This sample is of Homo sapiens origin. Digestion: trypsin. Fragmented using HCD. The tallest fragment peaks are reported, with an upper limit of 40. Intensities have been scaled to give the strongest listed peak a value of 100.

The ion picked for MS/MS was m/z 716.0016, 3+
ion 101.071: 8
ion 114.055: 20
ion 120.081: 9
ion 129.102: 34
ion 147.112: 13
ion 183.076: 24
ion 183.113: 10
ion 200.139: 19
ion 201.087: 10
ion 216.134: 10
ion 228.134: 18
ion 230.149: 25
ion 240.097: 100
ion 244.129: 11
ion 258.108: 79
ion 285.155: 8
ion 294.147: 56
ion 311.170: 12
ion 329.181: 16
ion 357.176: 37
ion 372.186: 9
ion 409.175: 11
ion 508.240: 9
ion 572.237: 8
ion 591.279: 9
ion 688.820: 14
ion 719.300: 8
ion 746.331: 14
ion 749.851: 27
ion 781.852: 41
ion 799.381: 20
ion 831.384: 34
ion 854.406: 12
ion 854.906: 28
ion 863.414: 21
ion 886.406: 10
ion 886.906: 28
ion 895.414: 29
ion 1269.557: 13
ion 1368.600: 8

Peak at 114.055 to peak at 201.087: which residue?
The difference is 87.032, which corresponds to serine (S), residue mass 87.032.

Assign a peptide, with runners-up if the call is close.
#1 [Acetyl]-ASGVQVADEVC[Carbamidomethyl]RIFYDM[Oxidation]K (confidence 0.99)

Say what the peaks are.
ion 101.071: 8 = imm. Q
ion 114.055: 20 = b1+
ion 120.081: 9 = imm. F
ion 129.102: 34 = y1-H2O+
ion 147.112: 13 = y1+
ion 183.076: 24 = b2-H2O+
ion 183.113: 10 = ?
ion 200.139: 19 = internal VQ-CO
ion 201.087: 10 = b2+
ion 216.134: 10 = ?
ion 228.134: 18 = internal VQ
ion 230.149: 25 = y2-CH4SO+
ion 240.097: 100 = b3-H2O+
ion 244.129: 11 = internal SGV
ion 258.108: 79 = b3+
ion 285.155: 8 = internal GVQ
ion 294.147: 56 = y2+
ion 311.170: 12 = ?
ion 329.181: 16 = a4+
ion 357.176: 37 = b4+
ion 372.186: 9 = internal SGVQ
ion 409.175: 11 = y3+
ion 508.240: 9 = y4-CH4SO+
ion 572.237: 8 = y4+
ion 591.279: 9 = ?
ion 688.820: 14 = y10++
ion 719.300: 8 = y5+
ion 746.331: 14 = y11++
ion 749.851: 27 = y12-CH4SO++
ion 781.852: 41 = y12++
ion 799.381: 20 = y13-CH4SO++
ion 831.384: 34 = y13++
ion 854.406: 12 = ?
ion 854.906: 28 = ?
ion 863.414: 21 = y14-CH4SO++
ion 886.406: 10 = y14-H2O++
ion 886.906: 28 = y14-NH3++
ion 895.414: 29 = y14++
ion 1269.557: 13 = ?
ion 1368.600: 8 = ?